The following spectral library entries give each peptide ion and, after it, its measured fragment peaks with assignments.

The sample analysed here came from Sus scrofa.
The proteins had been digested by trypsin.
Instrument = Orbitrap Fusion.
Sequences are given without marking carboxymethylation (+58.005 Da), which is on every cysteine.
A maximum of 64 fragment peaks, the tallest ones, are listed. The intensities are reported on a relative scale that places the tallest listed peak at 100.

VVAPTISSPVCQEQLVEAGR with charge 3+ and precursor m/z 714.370
171.149 31 a2
173.460 16
173.469 85
173.506 16
175.119 13 y1
199.144 23 b2
215.140 9
232.141 16 y2
270.182 19 b3
288.120 26
290.080 10
303.179 28 y3
324.158 9
387.186 16
419.123 9 internal CQE
426.235 13
432.221 58 y4
486.261 9
499.282 31
506.269 10 y9-H2O^2
517.279 11
531.290 100 y5
539.285 9
553.274 30
581.368 17 b6
615.250 10
632.300 49
644.374 59 y6
651.908 17
652.342 14
684.563 9
686.344 10
693.839 15 y12^2
696.870 14
718.312 11
731.370 56
732.364 16
737.420 16 b8-H2O
743.302 15 internal PVCQEQ
749.387 24
753.400 21
755.417 17
772.432 51 y7
815.403 21
830.872 12
844.453 23
881.449 10
898.447 29
900.502 22
901.479 47 y8
916.463 9
944.448 48
951.551 10 b10
952.548 11 b10 13C
954.429 10
997.559 22
1027.505 10
1029.532 16 y9
1043.514 66
1045.522 22
1142.581 11
1144.556 13
1190.555 29 y10
1386.663 17 y12
Match probability: 0.99

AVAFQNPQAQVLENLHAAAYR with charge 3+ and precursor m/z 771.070
171.113 13 b2
173.496 7
185.165 6
191.118 8 internal AF-CO
219.113 4 internal AF
226.119 8 internal PQ
242.150 25 b3
243.109 6 internal QN
276.135 10 internal FQ
297.157 5 internal PQA
341.219 6
347.172 7 internal AFQ
361.224 8 a4
389.220 5 b4
390.178 4 internal FQN
409.221 6 y3
425.215 7 internal PQAQ
480.258 8 y4
517.279 4 b5
524.284 7 internal PQAQV
551.296 13 y5
560.968 9
579.308 6 y10^2
586.302 5
604.332 4
614.297 5 b6-NH3
628.843 4 y11^2
631.322 6 b6
655.846 7
684.364 4 y12-NH3^2
688.354 17 y6
692.872 4 y12^2
728.391 13 y13^2
783.908 6 y14-NH3^2
792.421 5 y14^2
792.922 5 y14^2 13C
801.440 7 y7
818.462 4
819.464 4
823.428 5
823.929 6
832.438 9 y15-NH3^2
840.947 100 y15^2
889.481 12
889.958 6
897.968 32 y16^2
915.480 12 y8
952.993 5 y17-H2O^2
953.487 15 y17-NH3^2
961.997 9 y17^2
1035.530 6 y18^2
1036.034 10 y18^2 13C
1036.550 12
1037.571 11
1044.523 19 y9
1071.049 8 y19^2
1071.549 12 y19^2 13C
1157.608 27 y10
1199.631 5
1200.634 12
1256.676 15 y11
1328.690 5
1384.730 11 y12
1455.772 14 y13
Match probability: 0.99

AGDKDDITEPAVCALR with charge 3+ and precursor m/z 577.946
141.102 3 internal PA-CO
147.112 2
169.097 4 internal PA
173.447 2
173.457 4
173.483 100
173.510 3
173.519 2
175.119 4 y1
203.102 1
213.086 2
230.114 1
235.075 1
263.070 2
332.193 2
344.169 2
351.204 1
355.069 2
359.240 2 y3
385.686 1
394.211 28 y7^2
399.685 2 b8-H2O^2
408.691 1 b8^2
421.694 2
445.280 1
464.710 1
465.207 2
472.288 8
516.290 2
520.255 14 y4
522.724 4
558.364 1
571.612 1
571.946 4 precursor-H2O^3
587.246 5
602.243 5 b6
619.324 16 y5
634.379 2
643.787 4
685.281 2
687.416 1
690.361 12 y6
700.324 1
705.412 3
715.327 11 b7
717.306 1
743.363 2
787.414 40 y7
798.364 7 b8-H2O
814.324 2
816.373 6 b8
826.519 2
832.330 2
852.485 2
889.463 2
898.441 2 y8-H2O
916.456 3 y8
917.447 3
925.596 2
927.408 3 b9-H2O
945.416 11 b9
967.504 3
1017.496 1 y9
1113.507 1 b11
Match probability: 0.99

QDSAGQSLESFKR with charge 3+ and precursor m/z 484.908
129.102 11
131.081 13 internal SA-CO
144.065 26
159.076 7 internal SA
169.060 8
169.133 8
173.128 12
175.119 24 y1
181.061 12
183.149 12
186.087 14 internal GQ
198.087 8
199.071 7
227.066 15 b2-NH3
229.082 15
244.093 8 b2
269.162 9 y4^2
296.088 11
314.099 22 b3-NH3
319.630 9
324.677 10 y5-H2O^2
339.130 20
367.125 10
369.718 8
370.218 30
377.669 14
385.137 7 b4-NH3
390.225 10 y6^2
433.741 33 y7^2
441.174 12 b5-H2O
450.283 12 y3
458.201 11
471.267 11
473.233 11
478.905 35 precursor-H2O^3
479.239 36 precursor-H2O^3 13C
488.764 12 y8-H2O^2
489.259 24 y8-NH3^2
497.770 9 y8^2
508.763 19
517.275 9 y9-H2O^2
517.770 20 y9-NH3^2
526.281 83 y9^2
528.289 29
529.292 35
537.315 61 y4
561.800 23 y10^2
569.233 18 b6-H2O
605.316 22 y11^2
638.254 14
639.247 11
642.376 8
648.346 12 y5-H2O
656.265 28 b7-H2O
662.830 10 y12^2
666.357 100 y5
725.310 17
738.425 8
739.429 28
779.441 34 y6
796.449 26
856.352 7
866.472 70 y7
1051.553 8 y9
Match probability: 0.99

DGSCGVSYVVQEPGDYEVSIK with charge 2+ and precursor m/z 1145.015
173.460 4
173.490 100
173.506 4
204.086 1
338.626 1
347.230 3 y3
446.301 1 y4
460.112 1 b5-H2O
478.128 2 b5
481.353 1
481.439 1
481.515 1
531.189 2
549.198 3 a6
559.185 3 b6-H2O
562.221 2
575.333 1 y5
577.194 3 b6
646.218 1 b7-H2O
661.286 2 internal PGDYEV
664.224 1 b7
738.404 2 y6
781.276 1
791.255 1
809.286 3 b8-H2O
810.276 2
811.296 1
827.292 2 b8
890.347 1
908.350 3 b9-H2O
926.354 4 b9
1007.503 19 y9
1021.484 1
1025.448 2
1026.428 1
1084.025 2
1086.458 1
1118.518 2 y10-H2O
1119.543 2
1136.544 6 y10
1137.544 7 y10 13C
1246.594 2 y11-H2O
1247.576 4 y11-NH3
1248.583 5 y11-NH3 13C
1264.598 4 y11
1265.603 4 y11 13C
1283.513 1
1299.672 3
1300.664 3
1363.671 8 y12
1364.677 11 y12 13C
1462.754 3 y13
1463.745 5 y13 13C
1625.800 1 y14
1626.797 2
1627.820 2
1712.868 2 y15
1713.847 4
Match probability: 0.99